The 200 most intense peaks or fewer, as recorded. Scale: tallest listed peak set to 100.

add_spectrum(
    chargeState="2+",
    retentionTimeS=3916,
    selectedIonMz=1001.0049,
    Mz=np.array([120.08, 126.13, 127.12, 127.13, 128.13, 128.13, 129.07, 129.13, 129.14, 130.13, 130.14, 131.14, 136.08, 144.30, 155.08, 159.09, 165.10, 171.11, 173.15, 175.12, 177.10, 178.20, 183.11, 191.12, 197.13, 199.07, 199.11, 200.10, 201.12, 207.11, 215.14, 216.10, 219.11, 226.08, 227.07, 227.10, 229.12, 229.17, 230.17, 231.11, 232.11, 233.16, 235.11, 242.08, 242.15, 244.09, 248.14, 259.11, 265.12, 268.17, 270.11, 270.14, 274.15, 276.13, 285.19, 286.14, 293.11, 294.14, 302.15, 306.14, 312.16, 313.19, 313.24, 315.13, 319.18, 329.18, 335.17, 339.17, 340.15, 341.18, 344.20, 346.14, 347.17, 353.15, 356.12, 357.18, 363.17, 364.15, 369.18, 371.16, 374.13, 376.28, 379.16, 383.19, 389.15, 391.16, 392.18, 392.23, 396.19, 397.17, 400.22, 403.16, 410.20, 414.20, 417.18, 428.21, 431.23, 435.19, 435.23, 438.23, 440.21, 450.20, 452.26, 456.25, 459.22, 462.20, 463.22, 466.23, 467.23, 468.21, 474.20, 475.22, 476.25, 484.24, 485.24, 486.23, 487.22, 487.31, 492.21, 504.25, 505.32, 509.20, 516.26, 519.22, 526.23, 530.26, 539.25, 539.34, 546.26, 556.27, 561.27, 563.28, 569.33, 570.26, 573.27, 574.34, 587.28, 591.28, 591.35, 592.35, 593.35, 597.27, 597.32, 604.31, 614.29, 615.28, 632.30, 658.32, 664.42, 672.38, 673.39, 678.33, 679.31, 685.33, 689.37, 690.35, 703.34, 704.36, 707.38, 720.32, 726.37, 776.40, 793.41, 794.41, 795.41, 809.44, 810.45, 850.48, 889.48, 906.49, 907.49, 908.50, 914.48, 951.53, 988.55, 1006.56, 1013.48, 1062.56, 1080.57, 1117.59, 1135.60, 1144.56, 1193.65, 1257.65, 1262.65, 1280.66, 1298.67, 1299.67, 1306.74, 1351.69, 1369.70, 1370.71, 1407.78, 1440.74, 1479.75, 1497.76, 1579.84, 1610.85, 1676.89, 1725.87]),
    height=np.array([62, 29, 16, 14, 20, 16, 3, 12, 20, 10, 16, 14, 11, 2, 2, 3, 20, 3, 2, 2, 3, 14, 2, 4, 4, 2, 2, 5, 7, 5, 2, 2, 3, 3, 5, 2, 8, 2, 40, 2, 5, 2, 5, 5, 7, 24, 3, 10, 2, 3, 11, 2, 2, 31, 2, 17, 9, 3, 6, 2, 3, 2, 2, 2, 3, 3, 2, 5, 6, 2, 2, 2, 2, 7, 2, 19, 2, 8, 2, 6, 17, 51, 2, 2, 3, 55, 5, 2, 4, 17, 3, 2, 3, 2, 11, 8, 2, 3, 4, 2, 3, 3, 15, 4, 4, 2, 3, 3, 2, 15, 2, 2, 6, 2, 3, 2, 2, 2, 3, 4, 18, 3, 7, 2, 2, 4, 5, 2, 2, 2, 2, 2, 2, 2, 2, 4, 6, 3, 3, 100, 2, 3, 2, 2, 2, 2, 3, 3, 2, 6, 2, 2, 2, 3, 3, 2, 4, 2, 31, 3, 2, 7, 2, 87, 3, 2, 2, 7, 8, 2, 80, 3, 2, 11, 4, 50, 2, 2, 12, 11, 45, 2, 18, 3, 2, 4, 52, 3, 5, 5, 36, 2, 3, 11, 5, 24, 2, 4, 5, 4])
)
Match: FQDLGAAYEVLSDSEK(+229.16) (99%)
PTMs: a TMT 6/10/11-plex tag on K16
Calculated monoisotopic mass: 1999.9941 Da
Mass error: +0.6 ppm
Matched intensity: 73%
Protein's organism: Mus musculus
Order not fixed by the main ion series: F1-Q2
Fragment annotation: imm F (120.08); tag reporter (126.13); tag reporter (127.12); tag reporter (127.13); tag reporter (128.13); tag reporter (128.13); int(GA) (129.07); tag reporter (129.13); tag reporter (129.14); tag reporter (130.13); tag reporter (130.14); tag reporter (131.14); imm Y (136.08); int(LG) (171.11); int(LS-18) (183.11); int(GAA) (200.10); int(LS) (201.12); int(AY-28) (207.11); int(QD-28) (216.10); int(DL) (229.12); cleaved tag (230.17); int(AY) (235.11); int(LGA) (242.15); int(QD) (244.09); a2 (248.14); b2-17 (259.11); int(YE-28) (265.12); b2 (276.13); int(DLG) (286.14); int(YE) (293.11); int(AAY) (306.14); int(LGAA) (313.19); int(AYE-18) (346.14); int(QDL) (357.18); a3 (363.17); int(AYE) (364.15); b3-17 (374.13); y1 (376.28); b3 (391.16); int(YEV) (392.18); int(QDLG) (414.20); int(AAYE) (435.19); int(AYEV) (463.22); a4 (476.25); b4-17 (487.22); y2-18 (487.31); b4 (504.25); y2 (505.32); b5 (561.27); y3-18 (574.34); y3 (592.35); y3 M+1 (593.35); a6 (604.31); b6-18 (614.29); b6-17 (615.28); b6 (632.30); b7-18 (685.33); y4-18 (689.37); y4-17 (690.35); b7 (703.34); y4 (707.38); y5-18 (776.40); y5 (794.41); y5 M+1 (795.41); y6-18 (889.48); y6 (907.49); y6 M+1 (908.50); y7-18 (988.55); y7 (1006.56); y8-18 (1117.59); y8 (1135.60); y9-18 (1280.66); y9 (1298.67); y9 M+1 (1299.67); y10-18 (1351.69); y10 (1369.70); y10 M+1 (1370.71); y11 (1440.74); y12-18 (1479.75); y12 (1497.76); y13 (1610.85); y14 (1725.87)

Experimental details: Biological source: Mus musculus. Sample details: run type: fraction series; material: liver; genotype: Hlcs floxed; time: 24 h fasted; tmt mix: eGFP-injected control and iCre-injected Hlcs liver knockout; fraction: 18. Digestion enzyme: trypsin. The instrument in this experiment was Orbitrap Fusion Lumos; ions were fragmented by HCD.